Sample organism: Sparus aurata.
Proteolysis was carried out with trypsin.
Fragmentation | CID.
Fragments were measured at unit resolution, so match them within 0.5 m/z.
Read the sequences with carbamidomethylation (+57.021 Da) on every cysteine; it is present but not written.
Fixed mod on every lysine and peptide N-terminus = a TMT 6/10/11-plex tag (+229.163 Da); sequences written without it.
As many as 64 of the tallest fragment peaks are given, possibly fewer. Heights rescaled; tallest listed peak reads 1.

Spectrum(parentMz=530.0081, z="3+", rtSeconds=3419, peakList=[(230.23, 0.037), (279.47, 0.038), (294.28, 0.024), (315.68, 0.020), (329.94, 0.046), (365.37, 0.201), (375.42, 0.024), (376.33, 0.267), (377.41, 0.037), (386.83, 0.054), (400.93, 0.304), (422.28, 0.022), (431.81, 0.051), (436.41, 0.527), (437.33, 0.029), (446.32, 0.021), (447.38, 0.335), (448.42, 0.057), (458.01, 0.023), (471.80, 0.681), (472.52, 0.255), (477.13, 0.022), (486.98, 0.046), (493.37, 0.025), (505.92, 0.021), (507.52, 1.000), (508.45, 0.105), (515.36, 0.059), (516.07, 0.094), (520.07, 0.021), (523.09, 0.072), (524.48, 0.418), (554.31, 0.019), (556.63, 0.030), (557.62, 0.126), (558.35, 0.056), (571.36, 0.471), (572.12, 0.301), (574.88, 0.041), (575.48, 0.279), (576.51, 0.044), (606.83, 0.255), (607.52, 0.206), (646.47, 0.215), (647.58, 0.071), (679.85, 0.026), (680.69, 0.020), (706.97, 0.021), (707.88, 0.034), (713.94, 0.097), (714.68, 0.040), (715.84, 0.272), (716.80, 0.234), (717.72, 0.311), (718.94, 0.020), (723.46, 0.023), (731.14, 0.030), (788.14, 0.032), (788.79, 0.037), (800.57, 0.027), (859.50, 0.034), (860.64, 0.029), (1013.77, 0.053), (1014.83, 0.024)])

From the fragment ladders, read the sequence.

With m/z 530.0081 and charge 3+, the precursor has a neutral mass of 1587.002 Da.

y ions, from the C-terminus, starting at water plus a proton (19.018):
y1 376.33: +357.31 = K(+229.16)
y2 447.38: +71.05 = A
y3 575.48: +128.10 = Q
y4 646.47: +70.99 = A
y? 859.50: +213.03 = a gap, perhaps G + R, or N + V
Whole peptide (MH+) minus the last y ion: 728.51 = residues not identified by this step

b series, read from the N-terminus, beginning at a proton (1.007):
b? 800.57: +799.56 = residues not identified by this step
b? 1013.77: +213.20 = a gap, perhaps G + R, or N + V
Taking water and the last b ion from MH+ leaves 556.23 = residues not identified by this step

Given the precursor mass, the b ion at 800.57 and the y ion at 859.50 break bonds that are 71.05 apart: A
Given the precursor mass, the b ion at 800.57 and the y ion at 646.47 break bonds that are 141.98 apart: tentatively A + A

Combined: (728.51 Da)A(141.98 Da)AQAK. These steps give only the mass of each gap.

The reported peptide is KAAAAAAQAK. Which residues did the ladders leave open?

The gap of 728.51 is [TMT6plex]-K[TMT6plex]AA, calculated 728.495.
The gap of 141.98 is AA, calculated 142.074.
Total: 1587.008 Da calculated, 1587.002 Da from the precursor.

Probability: 99%
Matched peaks:
- y1, 376.33
- y2, 447.38
- y3, 575.48
- y4, 646.47
- y7, 859.50
- b1^2, 294.28
- b3^2, 365.37
- b4, 800.57
- b4^2, 400.93
- b5^2, 436.41
- b6^2, 471.80
- b7, 1013.77
- b7^2, 507.52
- b8^2, 571.36
- b9^2, 606.83
- y3-17, 558.35
- y1 iso1, 377.41
- y2 iso1, 448.42
- y3 iso1, 576.51
- y4 iso1, 647.58
- b7 iso1, 1014.83